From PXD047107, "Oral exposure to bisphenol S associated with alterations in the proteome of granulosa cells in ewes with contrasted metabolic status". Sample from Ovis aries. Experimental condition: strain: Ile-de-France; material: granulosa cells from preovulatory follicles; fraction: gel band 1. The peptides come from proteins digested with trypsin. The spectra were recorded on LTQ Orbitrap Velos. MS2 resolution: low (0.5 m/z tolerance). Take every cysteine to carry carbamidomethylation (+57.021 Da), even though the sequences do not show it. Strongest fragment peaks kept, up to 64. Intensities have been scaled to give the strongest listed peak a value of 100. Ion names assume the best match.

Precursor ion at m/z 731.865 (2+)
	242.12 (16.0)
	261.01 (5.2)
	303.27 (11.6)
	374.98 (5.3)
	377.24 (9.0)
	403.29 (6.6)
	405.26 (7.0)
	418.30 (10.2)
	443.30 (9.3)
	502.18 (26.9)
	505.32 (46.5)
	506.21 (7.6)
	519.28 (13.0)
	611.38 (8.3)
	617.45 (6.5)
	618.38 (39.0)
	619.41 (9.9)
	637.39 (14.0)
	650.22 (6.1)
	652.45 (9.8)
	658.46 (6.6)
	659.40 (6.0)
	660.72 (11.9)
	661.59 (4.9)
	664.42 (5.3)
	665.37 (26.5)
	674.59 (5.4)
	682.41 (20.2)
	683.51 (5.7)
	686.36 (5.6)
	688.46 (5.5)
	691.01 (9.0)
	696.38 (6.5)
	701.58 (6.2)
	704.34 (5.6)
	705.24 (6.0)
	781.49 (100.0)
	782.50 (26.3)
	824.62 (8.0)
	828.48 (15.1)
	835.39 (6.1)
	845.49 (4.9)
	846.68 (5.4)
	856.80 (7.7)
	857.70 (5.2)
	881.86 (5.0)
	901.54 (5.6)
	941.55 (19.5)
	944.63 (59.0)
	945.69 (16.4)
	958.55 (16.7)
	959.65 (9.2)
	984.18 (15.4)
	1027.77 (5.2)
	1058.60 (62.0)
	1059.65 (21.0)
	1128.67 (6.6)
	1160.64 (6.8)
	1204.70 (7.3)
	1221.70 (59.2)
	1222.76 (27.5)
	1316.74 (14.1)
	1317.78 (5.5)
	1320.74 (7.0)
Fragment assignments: 303.27: y3 | 418.30: y4 | 505.32: y5 | 618.38: y6 | 781.49: y7 | 944.63: y8 | 1058.60: y9 | 1221.70: y10 | 611.38: y10 2+ | 1320.74: y11 | 696.38: y12 2+ | 242.12: b3 | 405.26: b4 | 519.28: b5 | 682.41: b6 | 845.49: b7 | 958.55: b8 | 1160.64: b10 | 1316.74: b12 | 1204.70: y10-NH3 | 502.18: b5-NH3 | 664.42: b6-H2O | 665.37: b6-NH3 | 828.48: b7-NH3 | 941.55: b8-NH3 | 377.24: a4 | 506.21: y5 isotope | 619.41: y6 isotope | 683.51: b6 isotope | 782.50: y7 isotope | 945.69: y8 isotope | 959.65: b8 isotope | 1059.65: y9 isotope | 1222.76: y10 isotope | 1317.78: b12 isotope
Likeliest peptide: AAVYNYYISDGVK (confident)
Elemental formula: C68H99N15O21
Monoisotopic mass: 1461.7140 Da
Share of listed intensity explained: 78%
Bond coverage: 11 of 12
Measured neutral mass: 1461.715 Da